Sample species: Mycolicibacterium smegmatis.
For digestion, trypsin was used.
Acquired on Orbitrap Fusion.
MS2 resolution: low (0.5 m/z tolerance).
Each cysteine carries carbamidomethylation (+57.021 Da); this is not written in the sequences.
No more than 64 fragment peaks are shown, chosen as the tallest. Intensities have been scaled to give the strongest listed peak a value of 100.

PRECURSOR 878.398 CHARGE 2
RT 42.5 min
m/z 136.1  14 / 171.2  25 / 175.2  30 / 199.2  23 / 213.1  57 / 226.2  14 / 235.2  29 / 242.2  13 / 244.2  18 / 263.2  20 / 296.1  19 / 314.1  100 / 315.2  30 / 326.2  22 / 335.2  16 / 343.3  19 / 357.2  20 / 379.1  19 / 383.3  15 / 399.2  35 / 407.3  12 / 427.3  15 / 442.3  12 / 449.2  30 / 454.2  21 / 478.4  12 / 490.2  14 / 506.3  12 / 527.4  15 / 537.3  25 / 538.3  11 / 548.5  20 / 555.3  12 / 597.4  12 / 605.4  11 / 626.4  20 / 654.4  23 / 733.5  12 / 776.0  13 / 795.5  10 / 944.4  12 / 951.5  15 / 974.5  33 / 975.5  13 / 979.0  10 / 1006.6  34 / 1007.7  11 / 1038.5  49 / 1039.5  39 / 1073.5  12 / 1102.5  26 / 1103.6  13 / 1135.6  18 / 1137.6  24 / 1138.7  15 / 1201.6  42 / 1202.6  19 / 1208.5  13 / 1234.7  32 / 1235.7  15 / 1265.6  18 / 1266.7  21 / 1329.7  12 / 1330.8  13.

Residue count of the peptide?
It contains 17 residues.

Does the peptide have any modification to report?
Yes. Reportable: oxidation on M10 and oxidation on M14.

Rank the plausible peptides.
TPDIGAVSAM[+15.9949]AETM[+15.9949]SSR (confidence 99%)

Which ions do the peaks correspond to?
{"171.2": "a2", "175.2": "y1", "199.2": "b2", "296.1": "b3-H2O", "314.1": "b3", "399.2": "a4", "427.3": "b4", "527.4": "a6", "537.3": "b6-H2O", "538.3": "b6-H2O 13C", "555.3": "b6", "597.4": "y5", "626.4": "a7", "654.4": "b7", "944.4": "y8", "1102.5": "y10", "1103.6": "y10 13C", "1201.6": "y11", "1202.6": "y11 13C", "1329.7": "y13"}

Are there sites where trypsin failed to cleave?
None.

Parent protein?
asparagine synthase (glutamine-hydrolyzing) (MSMEI_2532, I7FBU9), residues 14 to 30.